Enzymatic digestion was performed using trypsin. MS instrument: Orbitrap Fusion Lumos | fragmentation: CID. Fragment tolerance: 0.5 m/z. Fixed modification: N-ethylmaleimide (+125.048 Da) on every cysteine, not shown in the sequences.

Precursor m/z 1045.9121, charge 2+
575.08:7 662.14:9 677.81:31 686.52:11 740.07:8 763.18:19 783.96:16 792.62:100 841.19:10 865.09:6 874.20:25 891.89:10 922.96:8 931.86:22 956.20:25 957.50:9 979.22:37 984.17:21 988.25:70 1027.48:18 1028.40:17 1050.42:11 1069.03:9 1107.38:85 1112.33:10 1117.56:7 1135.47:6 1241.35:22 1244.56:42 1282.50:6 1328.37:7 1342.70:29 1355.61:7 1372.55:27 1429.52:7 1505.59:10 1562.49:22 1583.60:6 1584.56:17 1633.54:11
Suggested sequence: DCYPDQHGASETSCTAR (secure)
Elemental formula: C84H123N25O34S2 | Calculated monoisotopic mass: 2089.8106 Da | Explained intensity: 70% | Backbone bonds with an ion: 10 of 16 | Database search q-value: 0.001 | Measured neutral mass: 2089.810 Da | Order not fixed by the main ion series: C2-Y3, P4-D5, S10-E11, C14-R17
Matched peaks: 575.08 = y4; 662.14 = y5; 677.81 = y12-H2O^2+; 763.18 = y6; 783.96 = y14-H2O^2+; 792.62 = y14^2+; 874.20 = y7-H2O or y15^2+; 956.20 = a7; 979.22 = y8; 984.17 = b7; 988.25 = y16^2+; 1050.42 = y9; 1107.38 = y10; 1112.33 = b9; 1244.56 = y11; 1328.37 = b11; 1355.61 = y12-NH3; 1372.55 = y12; 1429.52 = b12; 1584.56 = y14